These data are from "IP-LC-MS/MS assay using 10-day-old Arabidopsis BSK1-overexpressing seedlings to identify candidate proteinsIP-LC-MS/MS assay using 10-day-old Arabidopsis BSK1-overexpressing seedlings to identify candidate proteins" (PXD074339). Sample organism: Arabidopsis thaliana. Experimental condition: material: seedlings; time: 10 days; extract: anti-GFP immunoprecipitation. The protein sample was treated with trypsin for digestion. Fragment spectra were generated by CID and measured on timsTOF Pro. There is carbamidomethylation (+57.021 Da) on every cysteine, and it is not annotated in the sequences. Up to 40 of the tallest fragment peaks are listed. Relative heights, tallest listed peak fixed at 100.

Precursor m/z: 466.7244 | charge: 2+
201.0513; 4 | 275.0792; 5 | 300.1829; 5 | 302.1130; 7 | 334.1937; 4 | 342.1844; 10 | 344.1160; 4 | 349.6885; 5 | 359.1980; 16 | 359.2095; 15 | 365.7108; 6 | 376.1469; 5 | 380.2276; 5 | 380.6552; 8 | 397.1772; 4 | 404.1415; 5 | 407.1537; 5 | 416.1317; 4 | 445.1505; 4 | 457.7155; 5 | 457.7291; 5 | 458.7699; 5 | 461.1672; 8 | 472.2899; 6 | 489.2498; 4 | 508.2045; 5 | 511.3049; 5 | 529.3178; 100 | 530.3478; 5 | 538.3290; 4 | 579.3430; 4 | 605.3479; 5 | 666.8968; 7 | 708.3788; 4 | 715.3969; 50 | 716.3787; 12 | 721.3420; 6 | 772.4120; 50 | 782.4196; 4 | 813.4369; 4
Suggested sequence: CGWGISPR (99%)
Elemental formula: C40H61N13O11S | Monoisotopic mass: 931.4334 Da | Error: +0.9 ppm | Share of listed intensity explained: 63% | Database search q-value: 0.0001
Fragment matches: y3-NH3 342.1844; y6-NH3++ 349.6885; y3 359.2095; a3 376.1469; b3 404.1415; precursor-H2O++ 457.7155; b4 461.1672; y4 472.2899; y5-H2O 511.3049; y5 529.3178; y6 715.3969; y7 772.4120